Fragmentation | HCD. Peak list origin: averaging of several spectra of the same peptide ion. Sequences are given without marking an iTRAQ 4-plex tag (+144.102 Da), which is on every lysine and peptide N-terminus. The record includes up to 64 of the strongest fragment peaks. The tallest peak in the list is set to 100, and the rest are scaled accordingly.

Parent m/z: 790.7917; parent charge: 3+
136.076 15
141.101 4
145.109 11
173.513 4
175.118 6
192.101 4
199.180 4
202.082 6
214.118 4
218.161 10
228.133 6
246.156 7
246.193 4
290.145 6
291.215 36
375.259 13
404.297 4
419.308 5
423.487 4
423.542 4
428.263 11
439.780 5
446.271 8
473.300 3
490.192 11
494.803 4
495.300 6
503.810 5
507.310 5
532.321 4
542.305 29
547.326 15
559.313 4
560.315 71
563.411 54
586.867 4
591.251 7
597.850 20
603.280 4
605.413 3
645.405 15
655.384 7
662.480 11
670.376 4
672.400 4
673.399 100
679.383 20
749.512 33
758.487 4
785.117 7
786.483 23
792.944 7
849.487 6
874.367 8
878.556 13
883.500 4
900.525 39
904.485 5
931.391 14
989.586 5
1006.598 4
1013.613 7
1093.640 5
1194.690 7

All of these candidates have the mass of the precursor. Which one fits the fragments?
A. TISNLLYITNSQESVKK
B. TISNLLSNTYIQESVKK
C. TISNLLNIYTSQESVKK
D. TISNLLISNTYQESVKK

TISNLLNIYTSQESVKK, labeled C.

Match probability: 99%
Matched peaks: 673.399 b5, 560.315 b4, 563.411 y2, 900.525 b7, 291.215 y1, 749.512 y4, 542.305 b4-H2O, 786.483 b6, 679.383 y9++, 597.850 y8++, 645.405 a5, 547.326 y7++, 136.076 imm. Y, 375.259 y4++, 878.556 y5, 145.109 intact tag, 428.263 b3-H2O, 662.480 y3, 218.161 a1, 446.271 b3, 655.384 b5-H2O, 1013.613 b8, 246.156 b1, 1194.690 y8, 792.944 y11++, 785.117 prec-NH3+++, 495.300 y6-NH3++, 849.487 y12++, 202.082 int(SN), 228.133 int(NL), 503.810 y6++, 439.780 y5++, 989.586 y6-NH3, 1093.640 y7, 883.500 b7-NH3, 494.803 y6-H2O++, 670.376 y9-H2O++, 532.321 a4, 758.487 a6